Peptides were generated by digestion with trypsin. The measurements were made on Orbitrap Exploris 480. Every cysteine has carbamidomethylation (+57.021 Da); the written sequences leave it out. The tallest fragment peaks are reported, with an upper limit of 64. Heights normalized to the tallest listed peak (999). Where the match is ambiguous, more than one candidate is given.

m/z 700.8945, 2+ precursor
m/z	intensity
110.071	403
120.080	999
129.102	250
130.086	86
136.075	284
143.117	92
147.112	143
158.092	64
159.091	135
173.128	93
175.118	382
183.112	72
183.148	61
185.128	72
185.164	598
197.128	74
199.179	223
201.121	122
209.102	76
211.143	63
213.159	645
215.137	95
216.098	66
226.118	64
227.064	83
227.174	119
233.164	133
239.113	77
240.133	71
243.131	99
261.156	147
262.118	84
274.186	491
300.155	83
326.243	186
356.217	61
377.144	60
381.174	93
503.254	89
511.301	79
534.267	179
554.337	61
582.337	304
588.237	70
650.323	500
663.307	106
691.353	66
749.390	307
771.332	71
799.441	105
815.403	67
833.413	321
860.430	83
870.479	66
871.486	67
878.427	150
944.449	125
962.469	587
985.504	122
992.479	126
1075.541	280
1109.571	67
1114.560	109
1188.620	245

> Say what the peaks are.
129.102: y1-H2O, 130.086: y1-NH3, 147.112: y1, 185.164: a2, 213.159: b2, 261.156: y2, 300.155: int LEG, 326.243: b3, 356.217: int LLE, 534.267: y4, 663.307: y5, 815.403: y7-H2O, 833.413: y7, 944.449: y8-H2O, 1075.541: y9, 1188.620: y10

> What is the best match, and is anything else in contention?
1) LVLLEGLECINK, probability 0.99

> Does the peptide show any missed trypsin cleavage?
There are none.

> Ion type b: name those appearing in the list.
b2 and b3.